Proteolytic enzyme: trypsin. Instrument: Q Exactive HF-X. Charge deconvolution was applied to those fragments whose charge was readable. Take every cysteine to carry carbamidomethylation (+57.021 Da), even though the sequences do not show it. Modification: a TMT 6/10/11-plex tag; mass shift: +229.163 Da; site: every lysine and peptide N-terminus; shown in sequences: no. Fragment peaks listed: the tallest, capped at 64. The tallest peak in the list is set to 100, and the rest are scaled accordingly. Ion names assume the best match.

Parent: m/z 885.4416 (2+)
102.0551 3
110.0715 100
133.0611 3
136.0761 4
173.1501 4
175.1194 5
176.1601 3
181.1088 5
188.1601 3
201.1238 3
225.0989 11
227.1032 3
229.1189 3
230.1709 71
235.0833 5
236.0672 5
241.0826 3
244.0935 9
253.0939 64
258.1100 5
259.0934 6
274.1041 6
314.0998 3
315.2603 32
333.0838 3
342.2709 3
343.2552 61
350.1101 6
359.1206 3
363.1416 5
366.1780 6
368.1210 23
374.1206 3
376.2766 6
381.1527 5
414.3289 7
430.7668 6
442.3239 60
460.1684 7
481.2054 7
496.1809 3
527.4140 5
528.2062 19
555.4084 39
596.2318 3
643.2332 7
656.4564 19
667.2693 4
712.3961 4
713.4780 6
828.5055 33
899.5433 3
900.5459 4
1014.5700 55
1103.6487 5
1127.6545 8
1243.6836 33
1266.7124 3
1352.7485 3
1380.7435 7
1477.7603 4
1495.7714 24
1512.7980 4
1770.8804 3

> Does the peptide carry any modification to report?
No.

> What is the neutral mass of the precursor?
Take the m/z, subtract 1.00728, multiply what remains by 2, and you get 1768.869 Da.

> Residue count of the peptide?
The peptide has 14 residues.

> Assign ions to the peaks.
528.2062,y4
643.2332,y5
343.2552,b1
442.3239,b2
555.4084,b3
656.4564,b4
713.4780,b5
828.5055,b6
899.5433,b7
1014.5700,b8
1127.6545,b9
258.1100,y2-H2O
259.0934,y2-NH3
374.1206,y3-NH3
315.2603,a1
414.3289,a2
527.4140,a3
201.1238,DI-CO internal
225.0989,DH-CO internal
229.1189,DI internal
244.0935,DQ internal
253.0939,DH internal
274.1041,TGD internal
359.1206,GDAD internal
366.1780,IDH internal
368.1210,DHD internal
381.1527,HDQ internal
481.2054,DIDH internal
496.1809,DHDQ internal
102.0551,immonium E
110.0715,immonium H
230.1709,intact tag

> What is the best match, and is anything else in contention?
IVITGDADIDHDQE
Conf.: high
Other possibilities: -